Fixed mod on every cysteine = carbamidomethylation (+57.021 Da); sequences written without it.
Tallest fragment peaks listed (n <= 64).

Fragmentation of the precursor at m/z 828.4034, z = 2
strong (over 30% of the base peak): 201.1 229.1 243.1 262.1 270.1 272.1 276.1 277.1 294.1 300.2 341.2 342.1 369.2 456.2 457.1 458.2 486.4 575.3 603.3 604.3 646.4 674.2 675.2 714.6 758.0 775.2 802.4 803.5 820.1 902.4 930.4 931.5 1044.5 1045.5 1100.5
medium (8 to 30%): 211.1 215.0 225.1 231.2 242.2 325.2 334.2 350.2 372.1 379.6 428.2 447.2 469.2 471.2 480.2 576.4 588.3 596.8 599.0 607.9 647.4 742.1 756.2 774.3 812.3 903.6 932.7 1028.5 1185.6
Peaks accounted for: 294.1 y2 +QF; 270.1 b2 +RL; 369.2 b3 +V; 456.2 b4 +S; 603.3 b5 +F; 674.2 b6 +A; 802.4 b7 +Q; 930.4 b8 +Q; 1044.5 b9 +N; 276.1 y2-H2O; 447.2 y5-H2O; 242.2 a2; 341.2 a3; 428.2 a4; 575.3 a5; 646.4 a6
Shortlist:
- RLVSFAQQNM(+15.99)GGGQF [firm, 99%]
Modifications: oxidation on M10
Calculated mass: 1654.7886 Da
Precursor mass error: +2.2 ppm
Cleavages seen: 9 of 14
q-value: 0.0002
Protein: Small, acid-soluble spore protein A (sspA, P04831)
Position in protein: 55-69
Protein's organism: Bacillus subtilis
Observed mass: 1654.792 Da
Residues whose order the peaks leave open: R1-L2, M10-G13, Q14-F15

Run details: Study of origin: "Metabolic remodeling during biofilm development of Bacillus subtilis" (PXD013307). Species: Bacillus subtilis subsp. subtilis NCIB 3610 = ATCC 6051 = DSM 10. Sample details: strain: NCIB 3610; material: pellicle biofilm cells; time: 32 h. enzyme=trypsin. Frag. method: HCD. Fragment tolerance: 0.5 m/z.